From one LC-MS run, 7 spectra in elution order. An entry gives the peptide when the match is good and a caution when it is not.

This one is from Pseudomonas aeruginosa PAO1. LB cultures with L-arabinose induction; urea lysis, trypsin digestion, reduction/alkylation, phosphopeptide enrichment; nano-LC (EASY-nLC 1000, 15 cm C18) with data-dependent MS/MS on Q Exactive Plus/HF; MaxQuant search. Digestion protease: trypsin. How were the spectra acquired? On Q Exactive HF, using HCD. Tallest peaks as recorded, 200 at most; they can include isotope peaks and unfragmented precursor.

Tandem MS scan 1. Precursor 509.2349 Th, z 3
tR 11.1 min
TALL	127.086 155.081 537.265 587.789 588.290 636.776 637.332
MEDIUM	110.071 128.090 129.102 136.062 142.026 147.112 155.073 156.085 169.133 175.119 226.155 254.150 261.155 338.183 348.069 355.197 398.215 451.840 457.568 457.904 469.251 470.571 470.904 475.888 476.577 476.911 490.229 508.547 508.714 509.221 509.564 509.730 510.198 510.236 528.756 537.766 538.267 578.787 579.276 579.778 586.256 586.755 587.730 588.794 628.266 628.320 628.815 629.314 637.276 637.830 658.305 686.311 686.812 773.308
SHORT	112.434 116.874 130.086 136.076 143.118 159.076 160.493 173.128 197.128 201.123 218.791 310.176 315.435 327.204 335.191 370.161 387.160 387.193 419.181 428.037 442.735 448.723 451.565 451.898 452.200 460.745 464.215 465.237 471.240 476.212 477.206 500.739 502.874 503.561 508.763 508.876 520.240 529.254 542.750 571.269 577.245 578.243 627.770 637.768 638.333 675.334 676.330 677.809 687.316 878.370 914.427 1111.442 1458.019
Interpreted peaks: 147.11 = y(1) | 261.16 = y(2) | 398.22 = y(3) | 469.25 = y(4) | 773.31 = y(6) | 387.16 = y(6)++ | 586.26 = y(10)++ | 636.78 = y(11)++ | 686.31 = y(12)++ | 490.23 = y(13)+++ | 155.08 = b(2) | 254.15 = b(3) | 355.20 = b(4) | 129.10 = y(1)-H2O | 130.09 = y(1)-NH3 | 675.33 = y(6)-H3PO4 | 537.27 = y(10)-H3PO4++ | 577.25 = y(10)-H2O++ | 587.79 = y(11)-H3PO4++ | 627.77 = y(11)-H2O++ | 628.27 = y(11)-NH3++ | 127.09 = a(2) | 226.16 = a(3) | 327.20 = a(4) | 476.58 = p-H3PO4+++ | 503.56 = p-NH3+++ | 159.08 = internal TG | 169.13 = internal PV-CO | 173.13 = internal VT-CO | 197.13 = internal PV | 201.12 = internal VT | 110.07 = imm. H | 128.09 = a(2) isotope | 156.09 = b(2) isotope | 476.91 = p-H3PO4+++ isotope | 537.77 = y(10)-H3PO4++ isotope | 538.27 = y(10)-H3PO4++ 2nd isotope | 586.76 = y(10)++ isotope | 588.29 = y(11)-H3PO4++ isotope | 588.79 = y(11)-H3PO4++ 2nd isotope | 637.28 = y(11)++ isotope | 686.81 = y(12)++ isotope | 687.32 = y(12)++ 2nd isotope
Possible peptides:
1) GPVTGNNIS[Phospho]HAHNK - confident, 98%
Precursor mass error: -0.4 ppm
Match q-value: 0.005
Species: Pseudomonas aeruginosa

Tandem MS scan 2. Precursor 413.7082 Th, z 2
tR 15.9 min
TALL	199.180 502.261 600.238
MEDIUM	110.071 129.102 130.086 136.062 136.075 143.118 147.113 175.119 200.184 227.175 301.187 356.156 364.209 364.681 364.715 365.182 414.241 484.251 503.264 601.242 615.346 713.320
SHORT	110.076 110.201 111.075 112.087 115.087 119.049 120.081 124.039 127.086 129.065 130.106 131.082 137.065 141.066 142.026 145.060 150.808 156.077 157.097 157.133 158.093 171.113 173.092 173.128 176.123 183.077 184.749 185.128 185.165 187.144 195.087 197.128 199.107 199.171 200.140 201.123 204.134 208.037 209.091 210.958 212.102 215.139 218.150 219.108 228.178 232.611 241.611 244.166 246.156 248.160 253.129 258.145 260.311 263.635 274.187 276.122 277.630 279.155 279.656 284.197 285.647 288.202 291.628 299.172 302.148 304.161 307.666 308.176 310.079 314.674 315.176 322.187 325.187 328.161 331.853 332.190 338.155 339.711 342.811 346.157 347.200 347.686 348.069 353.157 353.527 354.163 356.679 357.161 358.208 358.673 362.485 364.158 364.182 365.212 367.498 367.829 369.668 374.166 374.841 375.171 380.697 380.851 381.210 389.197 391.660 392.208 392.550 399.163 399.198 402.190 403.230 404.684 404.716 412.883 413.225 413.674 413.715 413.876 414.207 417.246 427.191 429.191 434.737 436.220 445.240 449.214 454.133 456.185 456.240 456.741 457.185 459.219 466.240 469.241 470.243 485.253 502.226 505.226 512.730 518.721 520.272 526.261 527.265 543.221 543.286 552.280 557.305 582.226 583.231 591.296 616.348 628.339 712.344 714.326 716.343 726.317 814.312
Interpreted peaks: -
Possible peptides: no peptide assigned

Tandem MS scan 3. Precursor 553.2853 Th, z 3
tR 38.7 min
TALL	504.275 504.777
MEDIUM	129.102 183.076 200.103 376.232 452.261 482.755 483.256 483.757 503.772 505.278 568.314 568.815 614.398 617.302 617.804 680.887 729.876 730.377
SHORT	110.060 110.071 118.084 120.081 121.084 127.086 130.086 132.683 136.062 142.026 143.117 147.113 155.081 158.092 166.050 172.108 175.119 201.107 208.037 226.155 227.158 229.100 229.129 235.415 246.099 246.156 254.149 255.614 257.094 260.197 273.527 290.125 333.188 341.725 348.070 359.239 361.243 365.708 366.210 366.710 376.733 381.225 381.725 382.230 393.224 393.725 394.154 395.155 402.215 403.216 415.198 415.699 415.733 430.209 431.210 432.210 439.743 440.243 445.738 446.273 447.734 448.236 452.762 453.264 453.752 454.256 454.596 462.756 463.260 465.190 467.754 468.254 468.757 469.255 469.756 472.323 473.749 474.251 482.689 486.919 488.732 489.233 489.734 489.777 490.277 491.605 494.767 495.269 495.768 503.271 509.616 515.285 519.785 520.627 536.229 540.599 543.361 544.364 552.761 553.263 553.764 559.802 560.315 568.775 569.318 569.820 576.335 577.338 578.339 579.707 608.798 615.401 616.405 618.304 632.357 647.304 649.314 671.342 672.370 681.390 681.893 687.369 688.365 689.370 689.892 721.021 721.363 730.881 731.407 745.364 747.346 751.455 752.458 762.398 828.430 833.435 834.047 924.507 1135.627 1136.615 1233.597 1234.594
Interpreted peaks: -
Possible peptides: not identified

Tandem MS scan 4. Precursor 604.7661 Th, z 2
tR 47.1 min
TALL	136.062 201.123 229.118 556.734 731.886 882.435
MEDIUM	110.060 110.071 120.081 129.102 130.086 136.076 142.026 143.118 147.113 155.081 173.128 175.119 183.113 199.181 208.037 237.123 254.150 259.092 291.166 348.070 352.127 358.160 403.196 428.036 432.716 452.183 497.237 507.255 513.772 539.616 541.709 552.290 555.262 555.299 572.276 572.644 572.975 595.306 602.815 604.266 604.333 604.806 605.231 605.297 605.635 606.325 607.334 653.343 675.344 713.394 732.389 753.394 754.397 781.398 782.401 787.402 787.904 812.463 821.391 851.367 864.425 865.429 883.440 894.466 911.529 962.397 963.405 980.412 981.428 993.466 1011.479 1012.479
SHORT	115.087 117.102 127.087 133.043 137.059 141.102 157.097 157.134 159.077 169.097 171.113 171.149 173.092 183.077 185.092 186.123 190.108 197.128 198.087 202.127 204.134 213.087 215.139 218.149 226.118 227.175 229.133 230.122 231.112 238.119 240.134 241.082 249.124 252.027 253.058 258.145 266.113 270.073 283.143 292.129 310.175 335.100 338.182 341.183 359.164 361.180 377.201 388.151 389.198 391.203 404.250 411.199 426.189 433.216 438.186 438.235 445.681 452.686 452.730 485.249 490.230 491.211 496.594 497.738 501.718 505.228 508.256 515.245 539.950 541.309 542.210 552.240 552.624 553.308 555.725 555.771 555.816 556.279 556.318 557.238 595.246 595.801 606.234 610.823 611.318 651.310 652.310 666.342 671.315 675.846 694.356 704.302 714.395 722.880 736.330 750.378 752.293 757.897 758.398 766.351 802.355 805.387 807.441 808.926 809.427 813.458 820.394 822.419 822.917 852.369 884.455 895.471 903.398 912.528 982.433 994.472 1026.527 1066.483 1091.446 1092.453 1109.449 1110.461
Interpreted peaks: 147.11 = y(1) | 310.18 = y(2) | 438.24 = y(3) | 704.30 = y(5) | 851.37 = y(6) | 426.19 = y(6)++ | 980.41 = y(7) | 1109.45 = y(8) | 229.12 = b(2) | 358.16 = b(3) | 505.23 = b(4) | 129.10 = y(1)-H2O | 130.09 = y(1)-NH3 | 507.26 = y(4)-H3PO4 | 753.39 = y(6)-H3PO4 | 377.20 = y(6)-H3PO4++ | 882.44 = y(7)-H3PO4 | 962.40 = y(7)-H2O | 1011.48 = y(8)-H3PO4 | 1091.45 = y(8)-H2O | 201.12 = a(2) | 555.77 = p-H3PO4++ | 120.08 = imm. F | 136.08 = imm. Y | 202.13 = a(2) isotope | 230.12 = b(2) isotope | 359.16 = b(3) isotope | 508.26 = y(4)-H3PO4 isotope | 754.40 = y(6)-H3PO4 isotope | 852.37 = y(6) isotope | 883.44 = y(7)-H3PO4 isotope | 963.41 = y(7)-H2O isotope | 1012.48 = y(8)-H3PO4 isotope | 1092.45 = y(8)-H2O isotope | 1110.46 = y(8) isotope
Possible peptides:
1) VEEFVS[Phospho]QYK - probable, 95%
Precursor mass error: +1.2 ppm
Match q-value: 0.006
Species: Pseudomonas aeruginosa

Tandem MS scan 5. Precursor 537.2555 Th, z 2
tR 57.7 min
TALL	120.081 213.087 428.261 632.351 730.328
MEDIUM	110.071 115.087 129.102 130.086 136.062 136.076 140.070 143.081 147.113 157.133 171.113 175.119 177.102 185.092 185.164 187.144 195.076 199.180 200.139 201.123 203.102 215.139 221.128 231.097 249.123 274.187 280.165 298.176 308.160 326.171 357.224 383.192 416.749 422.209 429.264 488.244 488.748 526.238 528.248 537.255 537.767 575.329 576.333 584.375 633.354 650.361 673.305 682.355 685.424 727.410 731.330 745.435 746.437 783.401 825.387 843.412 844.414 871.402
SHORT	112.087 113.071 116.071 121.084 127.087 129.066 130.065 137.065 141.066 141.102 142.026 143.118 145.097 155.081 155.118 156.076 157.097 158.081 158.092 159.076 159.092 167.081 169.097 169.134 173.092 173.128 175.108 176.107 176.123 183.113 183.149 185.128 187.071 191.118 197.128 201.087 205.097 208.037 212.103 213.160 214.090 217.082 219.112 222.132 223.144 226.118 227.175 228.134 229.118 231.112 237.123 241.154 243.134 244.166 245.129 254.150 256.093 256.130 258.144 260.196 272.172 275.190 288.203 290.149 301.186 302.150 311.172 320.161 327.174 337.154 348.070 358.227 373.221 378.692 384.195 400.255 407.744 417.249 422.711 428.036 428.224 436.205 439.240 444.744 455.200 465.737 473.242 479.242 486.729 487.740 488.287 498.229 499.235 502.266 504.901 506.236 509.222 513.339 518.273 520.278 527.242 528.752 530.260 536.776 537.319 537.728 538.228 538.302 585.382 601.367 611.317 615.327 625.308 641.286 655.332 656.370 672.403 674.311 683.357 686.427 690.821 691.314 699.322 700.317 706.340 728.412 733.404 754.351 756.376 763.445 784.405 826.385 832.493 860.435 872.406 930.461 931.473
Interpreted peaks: 175.12 = y(1) | 274.19 = y(2) | 455.20 = y(3) | 526.24 = y(4) | 673.31 = y(5) | 337.15 = y(5)++ | 730.33 = y(6) | 843.41 = y(7) | 422.21 = y(7)++ | 231.10 = b(2) | 158.09 = y(1)-NH3 | 357.22 = y(3)-H3PO4 | 428.26 = y(4)-H3PO4 | 575.33 = y(5)-H3PO4 | 632.35 = y(6)-H3PO4 | 745.44 = y(7)-H3PO4 | 373.22 = y(7)-H3PO4++ | 213.09 = b(2)-H2O | 326.17 = b(3)-H2O | 383.19 = b(4)-H2O | 530.26 = b(5)-H2O | 203.10 = a(2) | 528.25 = p-H2O++ | 537.26 = p++ | 143.12 = internal IG-CO | 171.11 = internal IG | 177.10 = internal GF-CO | 187.14 = internal TI-CO | 191.12 = internal FA-CO | 197.13 = internal TI-H2O | 205.10 = internal GF | 215.14 = internal TI | 219.11 = internal FA | 112.09 = imm. R-NH3 | 120.08 = imm. F | 121.08 = imm. F isotope | 176.12 = y(1) isotope | 214.09 = b(2)-H2O isotope | 275.19 = y(2) isotope | 327.17 = b(3)-H2O isotope | 358.23 = y(3)-H3PO4 isotope | 384.20 = b(4)-H2O isotope | 422.71 = y(7)++ isotope | 429.26 = y(4)-H3PO4 isotope | 527.24 = y(4) isotope | 528.75 = p-H2O++ isotope | 576.33 = y(5)-H3PO4 isotope | 633.35 = y(6)-H3PO4 isotope | 674.31 = y(5) isotope | 731.33 = y(6) isotope | 746.44 = y(7)-H3PO4 isotope | 844.41 = y(7) isotope
Possible peptides:
1) ETIGFAT[Phospho]VR - confident, 99%
Precursor mass error: +1.0 ppm
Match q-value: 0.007
Species: Pseudomonas aeruginosa

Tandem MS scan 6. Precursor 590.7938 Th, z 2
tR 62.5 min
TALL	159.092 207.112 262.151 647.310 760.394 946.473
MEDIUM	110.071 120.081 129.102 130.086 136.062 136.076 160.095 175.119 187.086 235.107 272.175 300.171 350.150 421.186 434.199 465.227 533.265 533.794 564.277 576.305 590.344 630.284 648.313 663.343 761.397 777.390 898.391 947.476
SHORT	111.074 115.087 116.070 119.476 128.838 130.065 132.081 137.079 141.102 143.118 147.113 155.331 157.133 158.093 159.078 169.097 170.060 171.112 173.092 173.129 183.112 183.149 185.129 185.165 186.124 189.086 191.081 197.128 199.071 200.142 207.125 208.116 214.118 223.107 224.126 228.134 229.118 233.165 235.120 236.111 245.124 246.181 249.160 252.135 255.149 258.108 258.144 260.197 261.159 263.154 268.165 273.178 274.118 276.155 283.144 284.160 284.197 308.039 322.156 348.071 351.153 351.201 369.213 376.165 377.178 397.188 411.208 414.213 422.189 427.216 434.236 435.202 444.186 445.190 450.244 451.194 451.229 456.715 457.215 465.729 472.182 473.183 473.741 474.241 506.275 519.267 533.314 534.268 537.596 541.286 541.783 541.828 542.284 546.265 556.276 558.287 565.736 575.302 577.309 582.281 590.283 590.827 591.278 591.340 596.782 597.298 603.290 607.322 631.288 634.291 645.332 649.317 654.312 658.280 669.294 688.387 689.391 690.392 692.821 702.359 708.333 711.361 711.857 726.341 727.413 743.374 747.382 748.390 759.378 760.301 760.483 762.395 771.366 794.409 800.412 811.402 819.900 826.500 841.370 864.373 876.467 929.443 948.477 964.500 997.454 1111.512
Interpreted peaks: 175.12 = y(1) | 262.15 = y(2) | 377.18 = y(3) | 434.20 = y(4) | 533.27 = y(5) | 647.31 = y(6) | 760.39 = y(7) | 946.47 = y(8) | 473.74 = y(8)++ | 235.11 = b(2) | 421.19 = b(3) | 747.38 = b(6) | 158.09 = y(1)-NH3 | 245.12 = y(2)-NH3 | 630.28 = y(6)-NH3 | 743.37 = y(7)-NH3 | 929.44 = y(8)-NH3 | 465.23 = y(8)-NH3++ | 546.27 = y(9)-H2O++ | 207.11 = a(2) | 582.28 = p-NH3++ | 186.12 = internal NV-CO | 214.12 = internal NV | 228.13 = internal IN | 272.18 = internal WI-CO | 300.17 = internal WI | 322.16 = internal YW-CO | 350.15 = internal YW | 414.21 = internal WIN | 136.08 = imm. Y | 159.09 = imm. W | 137.08 = imm. Y isotope | 160.10 = imm. W isotope | 208.12 = a(2) isotope | 236.11 = b(2) isotope | 263.15 = y(2) isotope | 273.18 = internal WI-CO isotope | 351.15 = internal YW isotope | 422.19 = b(3) isotope | 435.20 = y(4) isotope | 465.73 = y(8)-NH3++ isotope | 474.24 = y(8)++ isotope | 534.27 = y(5) isotope | 631.29 = y(6)-NH3 isotope | 648.31 = y(6) isotope | 649.32 = y(6) 2nd isotope | 748.39 = b(6) isotope | 761.40 = y(7) isotope | 762.40 = y(7) 2nd isotope | 947.48 = y(8) isotope | 948.48 = y(8) 2nd isotope
Possible peptides:
1) AYWINVGDSR - confident, 98%
Precursor mass error: +4.9 ppm
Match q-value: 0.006
Species: Pseudomonas aeruginosa

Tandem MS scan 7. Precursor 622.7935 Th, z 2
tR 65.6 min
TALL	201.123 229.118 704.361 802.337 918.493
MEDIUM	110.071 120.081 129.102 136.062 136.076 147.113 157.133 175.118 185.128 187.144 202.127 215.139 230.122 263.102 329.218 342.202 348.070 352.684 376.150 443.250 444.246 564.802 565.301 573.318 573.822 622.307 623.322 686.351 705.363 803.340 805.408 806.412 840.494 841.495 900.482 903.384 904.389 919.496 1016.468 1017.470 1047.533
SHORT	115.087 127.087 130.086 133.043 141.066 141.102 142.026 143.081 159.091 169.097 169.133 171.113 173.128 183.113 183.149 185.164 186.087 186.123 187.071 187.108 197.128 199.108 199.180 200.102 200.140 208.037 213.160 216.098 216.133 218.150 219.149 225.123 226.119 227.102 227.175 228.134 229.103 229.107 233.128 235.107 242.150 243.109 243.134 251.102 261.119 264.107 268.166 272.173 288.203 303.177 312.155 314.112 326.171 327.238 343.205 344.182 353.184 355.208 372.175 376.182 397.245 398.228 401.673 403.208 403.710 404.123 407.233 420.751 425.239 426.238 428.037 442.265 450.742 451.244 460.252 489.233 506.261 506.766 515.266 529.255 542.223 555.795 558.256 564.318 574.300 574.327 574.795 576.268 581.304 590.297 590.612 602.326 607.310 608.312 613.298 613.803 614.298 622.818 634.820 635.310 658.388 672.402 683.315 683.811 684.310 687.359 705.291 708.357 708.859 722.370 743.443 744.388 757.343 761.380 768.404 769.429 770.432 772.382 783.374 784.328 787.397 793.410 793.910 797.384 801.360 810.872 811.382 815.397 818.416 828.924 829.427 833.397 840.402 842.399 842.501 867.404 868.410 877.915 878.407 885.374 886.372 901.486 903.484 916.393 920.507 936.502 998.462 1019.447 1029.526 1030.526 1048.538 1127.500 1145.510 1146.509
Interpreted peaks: 147.11 = y(1) | 314.11 = y(2) | 542.22 = y(4) | 705.29 = y(5) | 802.34 = y(6) | 401.67 = y(6)++ | 903.38 = y(7) | 1016.47 = y(8) | 1145.51 = y(9) | 229.12 = b(2) | 342.20 = b(3) | 443.25 = b(4) | 129.10 = y(1)-H2O | 130.09 = y(1)-NH3 | 216.13 = y(2)-H3PO4 | 329.22 = y(3)-H3PO4 | 444.25 = y(4)-H3PO4 | 607.31 = y(5)-H3PO4 | 704.36 = y(6)-H3PO4 | 784.33 = y(6)-H2O | 352.68 = y(6)-H3PO4++ | 805.41 = y(7)-H3PO4 | 885.37 = y(7)-H2O | 403.21 = y(7)-H3PO4++ | 918.49 = y(8)-H3PO4 | 998.46 = y(8)-H2O | 1047.53 = y(9)-H3PO4 | 1127.50 = y(9)-H2O | 425.24 = b(4)-H2O | 201.12 = a(2) | 171.11 = internal TP-CO | 187.14 = internal LT-CO | 197.13 = internal LT-H2O | 199.11 = internal TP | 215.14 = internal LT | 225.12 = internal EL-H2O | 243.13 = internal EL | 326.17 = internal ELT-H2O | 344.18 = internal ELT | 376.15 = internal PYD | 489.23 = internal PYDL | 136.08 = imm. Y | 202.13 = a(2) isotope | 230.12 = b(2) isotope | 343.21 = b(3) isotope | 353.18 = y(6)-H3PO4++ isotope | 403.71 = y(7)-H3PO4++ isotope | 608.31 = y(5)-H3PO4 isotope | 705.36 = y(6)-H3PO4 isotope | 803.34 = y(6) isotope | 806.41 = y(7)-H3PO4 isotope | 886.37 = y(7)-H2O isotope | 904.39 = y(7) isotope | 919.50 = y(8)-H3PO4 isotope | 920.51 = y(8)-H3PO4 2nd isotope | 1017.47 = y(8) isotope | 1048.54 = y(9)-H3PO4 isotope | 1146.51 = y(9) isotope
Possible peptides:
1) VELTPYDLS[Phospho]K - confident, 99%
Precursor mass error: -1.0 ppm
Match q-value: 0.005
Species: Pseudomonas aeruginosa